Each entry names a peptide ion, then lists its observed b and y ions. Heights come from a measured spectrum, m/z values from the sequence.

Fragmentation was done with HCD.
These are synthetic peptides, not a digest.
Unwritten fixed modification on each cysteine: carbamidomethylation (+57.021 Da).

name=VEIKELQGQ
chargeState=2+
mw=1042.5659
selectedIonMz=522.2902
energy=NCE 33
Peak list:
147.076 : 0.010 "y1"
229.118 : 1.000 "b2"
342.202 : 0.060 "b3"
445.241 : 0.040 "y4"
599.340 : 0.080 "b5"
702.378 : 0.430 "y6"
815.462 : 0.630 "y7"
944.505 : 0.220 "y8"

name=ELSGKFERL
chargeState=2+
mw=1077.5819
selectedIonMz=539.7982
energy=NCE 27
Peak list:
132.102 : 0.050 "y1"
243.134 : 0.210 "b2"
288.203 : 0.070 "y2"
346.708 : 0.050 "y5^2"
375.219 : 0.110 "y6^2"
417.246 : 0.110 "y3"
418.735 : 0.970 "y7^2"
474.251 : 0.440 "b8^2"
475.277 : 0.390 "y8^2"
564.314 : 0.550 "y4"
692.409 : 0.090 "y5"
749.430 : 0.350 "y6"
791.393 : 0.030 "b7"
836.462 : 1.000 "y7"

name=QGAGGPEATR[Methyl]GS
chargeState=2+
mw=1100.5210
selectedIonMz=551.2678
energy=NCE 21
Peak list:
163.071 : 0.080 "y2"
186.087 : 0.210 "b2"
257.124 : 0.360 "b3"
314.146 : 0.110 "b4"
333.188 : 0.170 "y3"
366.188 : 0.670 "y7^2"
371.167 : 0.140 "b5"
394.698 : 0.400 "y8^2"
423.209 : 0.340 "y9^2"
434.236 : 0.720 "y4"
458.728 : 0.220 "y10^2"
470.236 : 0.120 "b10^2"
487.239 : 0.090 "y11^2"
505.273 : 0.580 "y5"
597.263 : 0.040 "b7"
634.315 : 0.050 "y6"
668.300 : 0.030 "b8"
731.368 : 1.000 "y7"
788.390 : 0.360 "y8"
845.411 : 0.670 "y9"
916.448 : 0.240 "y10"
973.470 : 0.050 "y11"

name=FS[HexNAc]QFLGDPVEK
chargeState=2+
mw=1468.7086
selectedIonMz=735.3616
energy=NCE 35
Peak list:
147.113 : 0.020 "y1"
276.155 : 0.140 "y2"
375.224 : 0.030 "y3"
472.277 : 1.000 "y4"
587.304 : 0.060 "y5"
644.325 : 0.220 "y6"
757.409 : 0.130 "y7"
904.477 : 0.120 "y8"
1032.536 : 0.020 "y9"

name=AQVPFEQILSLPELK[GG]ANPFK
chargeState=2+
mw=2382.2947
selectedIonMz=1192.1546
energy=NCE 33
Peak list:
200.103 : 0.460 "b2"
299.171 : 0.110 "b3"
391.234 : 0.110 "y3"
505.277 : 0.100 "y4"
576.314 : 0.130 "y5"
672.335 : 0.060 "b6"
800.394 : 0.070 "b7"
818.452 : 0.120 "y6"
913.478 : 0.110 "b8"
931.536 : 0.070 "y7"
1026.562 : 0.030 "b9"
1043.073 : 0.080 "y17^2"
1092.607 : 0.030 "y18^2"
1157.631 : 1.000 "y9"
1270.715 : 0.240 "y10"
1357.747 : 0.430 "y11"
1470.832 : 0.340 "y12"
1583.916 : 0.130 "y13"
1711.974 : 0.050 "y14"
1841.017 : 0.040 "y15"

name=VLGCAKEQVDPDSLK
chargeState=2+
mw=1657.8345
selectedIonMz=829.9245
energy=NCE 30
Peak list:
147.113 : 0.119 "y1"
213.160 : 0.051 "b2"
260.197 : 0.034 "y2"
347.229 : 0.186 "y3"
501.249 : 0.034 "b5"
559.309 : 1.000 "y5"
629.344 : 0.017 "b6"
695.338 : 0.085 "y12^2"
700.330 : 0.034 "b13^2"
723.848 : 0.305 "y13^2"
758.387 : 0.085 "b7"
773.404 : 0.034 "y7"
780.390 : 0.220 "y14^2"
886.445 : 0.085 "b8"
901.463 : 0.085 "y8"
985.514 : 0.102 "b9"
1030.505 : 0.153 "y9"
1100.541 : 0.559 "b10"
1158.600 : 0.136 "y10"
1229.637 : 0.102 "y11"
1312.620 : 0.034 "b12"
1446.689 : 0.102 "y13"

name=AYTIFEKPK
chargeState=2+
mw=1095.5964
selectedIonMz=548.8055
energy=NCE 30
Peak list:
147.113 : 0.180 "y1"
235.108 : 0.480 "b2"
244.166 : 0.270 "y2"
324.689 : 0.030 "y5^2"
336.155 : 0.340 "b3"
372.261 : 0.120 "y3"
381.231 : 0.040 "y6^2"
431.755 : 0.240 "y7^2"
449.239 : 0.030 "b4"
501.303 : 0.150 "y4"
513.287 : 0.180 "y8^2"
596.308 : 0.030 "b5"
648.372 : 1.000 "y5"
761.456 : 0.380 "y6"
853.445 : 0.040 "b7"
862.503 : 0.730 "y7"
1025.567 : 0.030 "y8"

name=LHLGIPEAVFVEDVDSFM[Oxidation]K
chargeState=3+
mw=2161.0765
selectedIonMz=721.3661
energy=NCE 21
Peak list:
147.113 : 0.090 "y1"
251.150 : 0.040 "b2"
294.148 : 0.060 "y2"
416.240 : 0.260 "b8^2"
441.217 : 0.090 "y3"
465.774 : 0.480 "b9^2"
493.710 : 0.060 "y8^2"
528.249 : 0.180 "y4"
534.340 : 0.200 "b5"
539.308 : 0.730 "b10^2"
543.245 : 0.240 "y9^2"
588.842 : 0.500 "b11^2"
616.779 : 0.490 "y10^2"
643.276 : 0.370 "y5"
653.364 : 0.230 "b12^2"
666.313 : 0.070 "y11^2"
710.877 : 0.340 "b13^2"
742.344 : 0.180 "y6"
760.411 : 0.160 "b14^2"
814.879 : 0.070 "y14^2"
817.925 : 0.140 "b15^2"
831.472 : 0.410 "b8"
857.371 : 0.450 "y7"
861.441 : 0.040 "b16^2"
930.541 : 0.790 "b9"
986.414 : 1.000 "y8"
1008.493 : 0.150 "b18^2"
1077.609 : 0.400 "b10"
1085.482 : 0.480 "y9"
1176.678 : 0.070 "b11"
1232.550 : 0.420 "y10"

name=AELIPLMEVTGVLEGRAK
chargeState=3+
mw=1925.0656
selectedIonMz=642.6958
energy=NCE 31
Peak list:
147.113 : 0.010 "y1"
201.087 : 0.500 "b2"
314.171 : 0.520 "b3"
427.255 : 0.030 "b4"
431.272 : 0.060 "y4"
560.315 : 0.060 "y5"
579.828 : 0.010 "y11^2"
645.348 : 0.110 "y12^2"
673.399 : 0.090 "y6"
701.890 : 0.050 "y13^2"
750.416 : 1.000 "y14^2"
772.468 : 0.030 "y7"
806.958 : 0.110 "y15^2"
829.489 : 0.120 "y8"
863.500 : 0.050 "y16^2"
930.537 : 0.180 "y9"
1029.605 : 0.080 "y10"
1158.648 : 0.060 "y11"
1289.688 : 0.070 "y12"
1499.825 : 0.010 "y14"

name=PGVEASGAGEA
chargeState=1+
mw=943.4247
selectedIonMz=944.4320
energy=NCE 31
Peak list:
155.081 : 0.180 "b2"
254.150 : 0.480 "b3"
383.193 : 0.960 "b4"
454.230 : 1.000 "b5"
491.210 : 0.170 "y6"
541.262 : 0.330 "b6"
598.283 : 0.240 "b7"
669.320 : 0.470 "b8"
726.342 : 0.250 "b9"
855.384 : 0.290 "b10"

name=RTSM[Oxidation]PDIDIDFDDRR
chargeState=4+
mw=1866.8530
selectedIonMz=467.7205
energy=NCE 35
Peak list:
166.114 : 0.290 "y2^2"
175.119 : 0.640 "y1"
223.627 : 0.530 "y3^2"
246.615 : 0.040 "b4^2"
258.156 : 0.110 "b2"
281.141 : 0.030 "y4^2"
331.220 : 0.410 "y2"
345.188 : 0.820 "b3"
352.655 : 0.020 "b6^2"
354.675 : 0.850 "y5^2"
412.188 : 0.150 "y6^2"
459.553 : 0.050 "y11^3"
468.730 : 0.860 "y7^2"
492.223 : 1.000 "b4"
526.244 : 0.670 "y8^2"
582.786 : 0.640 "y9^2"
640.299 : 0.370 "y10^2"
688.826 : 0.380 "y11^2"
704.303 : 0.190 "b6"
708.342 : 0.040 "y5"
823.369 : 0.020 "y6"
932.414 : 0.010 "b8"